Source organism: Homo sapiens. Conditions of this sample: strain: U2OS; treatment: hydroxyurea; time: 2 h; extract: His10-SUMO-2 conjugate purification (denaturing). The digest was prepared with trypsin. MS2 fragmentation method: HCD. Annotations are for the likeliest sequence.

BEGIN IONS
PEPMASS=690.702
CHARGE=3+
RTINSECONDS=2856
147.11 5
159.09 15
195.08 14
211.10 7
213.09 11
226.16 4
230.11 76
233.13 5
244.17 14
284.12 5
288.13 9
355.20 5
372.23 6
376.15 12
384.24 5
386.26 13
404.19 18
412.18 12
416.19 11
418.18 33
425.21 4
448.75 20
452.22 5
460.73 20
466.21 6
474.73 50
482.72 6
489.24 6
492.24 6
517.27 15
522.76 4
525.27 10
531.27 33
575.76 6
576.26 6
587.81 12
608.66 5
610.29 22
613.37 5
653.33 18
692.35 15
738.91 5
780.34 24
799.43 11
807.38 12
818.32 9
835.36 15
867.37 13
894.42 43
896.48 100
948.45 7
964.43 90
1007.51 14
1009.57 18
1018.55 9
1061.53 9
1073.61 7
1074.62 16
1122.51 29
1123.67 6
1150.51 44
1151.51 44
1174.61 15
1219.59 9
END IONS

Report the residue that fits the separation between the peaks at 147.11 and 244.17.
Subtraction gives 97.06, which matches the residue mass of proline (P) (97.05).

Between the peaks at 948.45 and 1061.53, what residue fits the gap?
Between the peaks lies a gap of 113.08, matching leucine or isoleucine (L/I), for which the residue mass is 113.08.

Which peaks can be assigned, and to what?
147.11 [y1]; 226.16 [y2-H2O]; 244.17 [y2]; 284.12 [internal PGE]; 355.20 [y3-NH3]; 372.23 [y3]; 412.18 [internal PGEQ]; 418.18 [b8 2+]; 448.75 [y8 2+]; 466.21 [b9-NH3 2+]; 474.73 [b9 2+]; 522.76 [b10-NH3 2+]; 525.27 [internal PGEQI]; 531.27 [b10 2+]; 587.81 [b11 2+]; 613.37 [y5]; 653.33 [internal PGEQIQ]; 799.43 [y7]; 835.36 [b8]; 896.48 [y8]; 948.45 [b9]; 1009.57 [y9]; 1061.53 [b10]; 1174.61 [b11]

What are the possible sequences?
GNGHFQGHLLLPGEQIQPK
Confidence in the match: near certain
Probable second peptide in the scan: TQWPSPEEYDK, charge 2, m/z 690.31; its peaks: 230.11 [b2]; 416.19 [b3]; 425.21 [y3]; 780.34 [y6]; 867.37 [y7]; 964.43 [y8]; 1150.51 [y9]